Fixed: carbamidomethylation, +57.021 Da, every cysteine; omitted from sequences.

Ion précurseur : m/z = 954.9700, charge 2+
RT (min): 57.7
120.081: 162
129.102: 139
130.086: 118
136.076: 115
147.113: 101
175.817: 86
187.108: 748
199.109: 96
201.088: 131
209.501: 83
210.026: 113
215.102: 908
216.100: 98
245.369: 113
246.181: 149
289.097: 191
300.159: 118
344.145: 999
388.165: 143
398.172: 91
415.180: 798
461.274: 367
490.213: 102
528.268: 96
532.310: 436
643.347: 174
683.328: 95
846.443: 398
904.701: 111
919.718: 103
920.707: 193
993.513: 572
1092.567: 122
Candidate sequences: {"DVEALCQVFWQASQVK via the M+1 peak": 0.90}
Modifications: only the fixed ones | Molecular formula: C85H130N22O26S | Protein match: Transketolase-like protein 1 (TKTL1, P51854) | Measured neutral mass: 1907.925 Da (M+1 peak) | Order not shown by the fragments: D1-V2, C6-Q7, W10-Q11, S13-Q14
Ion assignments: 120.081 imm. F, 129.102 y1-H2O, 130.086 y1-NH3, 147.113 y1, 187.108 a2, 201.088 int. EA, 215.102 b2, 246.181 y2, 289.097 int. CQ, 344.145 b3, 388.165 int. CQV, 415.180 b4, 461.274 y4, 528.268 b5, 532.310 y5, 643.347 y6-NH3, 846.443 y7, 993.513 y8, 1092.567 y9

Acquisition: The biological source of the sample is Homo sapiens. Experimental condition: material: ejaculated spermatozoa. Proteolysis: trypsin. Spectra were acquired by HCD fragmentation.